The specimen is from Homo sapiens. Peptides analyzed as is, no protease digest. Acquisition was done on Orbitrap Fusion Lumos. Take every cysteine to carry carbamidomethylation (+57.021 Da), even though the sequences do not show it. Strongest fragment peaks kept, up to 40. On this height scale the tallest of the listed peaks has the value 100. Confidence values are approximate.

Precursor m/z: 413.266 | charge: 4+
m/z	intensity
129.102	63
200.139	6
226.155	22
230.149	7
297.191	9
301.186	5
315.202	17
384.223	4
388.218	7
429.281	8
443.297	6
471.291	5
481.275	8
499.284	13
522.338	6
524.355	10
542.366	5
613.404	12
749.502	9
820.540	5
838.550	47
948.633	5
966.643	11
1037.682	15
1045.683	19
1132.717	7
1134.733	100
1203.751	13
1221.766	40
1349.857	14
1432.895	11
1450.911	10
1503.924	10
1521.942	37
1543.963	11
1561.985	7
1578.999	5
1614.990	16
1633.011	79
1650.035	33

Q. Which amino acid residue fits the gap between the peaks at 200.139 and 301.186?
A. With a residue mass of 101.048, threonine (T) matches the gap of 101.047.

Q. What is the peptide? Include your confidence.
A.
- KATKSPAKPKAVKPKA | 99%

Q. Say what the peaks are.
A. b2+ at 200.139 | int. KP at 226.155 | int. TK at 230.149 | y3-H2O+ at 297.191 | b3+ at 301.186 | y3+ at 315.202 | int. KSPA at 384.223 | int. ATKS at 388.218 | b4+ at 429.281 | y4+ at 443.297 | b5-NH3+ at 499.284 | int. PAKPK at 522.338 | int. PKAVK at 524.355 | y5+ at 542.366 | y6+ at 613.404 | y8+ at 838.550 | y9+ at 966.643 | y10+ at 1037.682 | y11+ at 1134.733 | y12-H2O+ at 1203.751 | y12+ at 1221.766 | y13+ at 1349.857 | b14+ at 1432.895 | y14+ at 1450.911 | y15-H2O+ at 1503.924 | y15+ at 1521.942 | b15-NH3+ at 1543.963 | parent+ at 1650.035

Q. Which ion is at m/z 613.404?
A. Peak m/z 613.404 -> y6+: the last 6 residues (AVKPKA), charge 1+.